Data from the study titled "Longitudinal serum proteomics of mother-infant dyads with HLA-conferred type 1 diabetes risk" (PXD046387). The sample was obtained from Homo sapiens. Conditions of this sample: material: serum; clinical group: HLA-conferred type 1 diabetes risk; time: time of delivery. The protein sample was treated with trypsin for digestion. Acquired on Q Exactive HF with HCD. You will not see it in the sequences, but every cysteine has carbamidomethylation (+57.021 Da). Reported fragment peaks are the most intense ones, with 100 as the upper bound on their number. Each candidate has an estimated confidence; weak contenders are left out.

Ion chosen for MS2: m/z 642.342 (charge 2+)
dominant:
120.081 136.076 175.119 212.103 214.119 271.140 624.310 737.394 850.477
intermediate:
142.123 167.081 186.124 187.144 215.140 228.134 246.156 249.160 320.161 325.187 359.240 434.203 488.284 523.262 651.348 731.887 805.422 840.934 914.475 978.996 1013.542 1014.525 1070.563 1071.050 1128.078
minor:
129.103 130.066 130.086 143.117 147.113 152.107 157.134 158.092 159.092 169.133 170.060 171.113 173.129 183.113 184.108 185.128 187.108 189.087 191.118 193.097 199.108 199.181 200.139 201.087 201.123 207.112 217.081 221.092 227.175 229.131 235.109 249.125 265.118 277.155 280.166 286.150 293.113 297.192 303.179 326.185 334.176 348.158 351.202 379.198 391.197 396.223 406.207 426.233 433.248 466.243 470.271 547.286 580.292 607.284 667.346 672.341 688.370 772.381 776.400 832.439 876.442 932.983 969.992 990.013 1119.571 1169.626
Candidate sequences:
- (carb)-AVGYLITGYQR (good)
Modified residues: carbamylation on the N-terminus
Monoisotopic mass: 1282.6670 Da
Matched intensity: 56%
Cleavages seen: 10 of 10
Measured neutral mass: 1282.669 Da
Ions assigned: 175.119 = y1 | 303.179 = y2 | 466.243 = y3 | 523.262 = y4 | 624.310 = y5 | 737.394 = y6 | 850.477 = y7 | 1013.542 = y8 | 1070.563 = y9 | 1169.626 = y10 | 214.119 = b2 | 271.140 = b3 | 434.203 = b4 | 547.286 = b5 | 158.092 = y1-17 | 286.150 = y2-17 | 607.284 = y5-17 | 186.124 = a2 | 406.207 = a4 | 187.144 = int IT-28 | 193.097 = int GY-28 | 199.181 = int LI-28 | 215.140 = int IT | 221.092 = int GY | 227.175 = int LI | 249.160 = int YL-28 | 277.155 = int YL | 320.161 = int VGY | 334.176 = int GYL | 136.076 = imm Y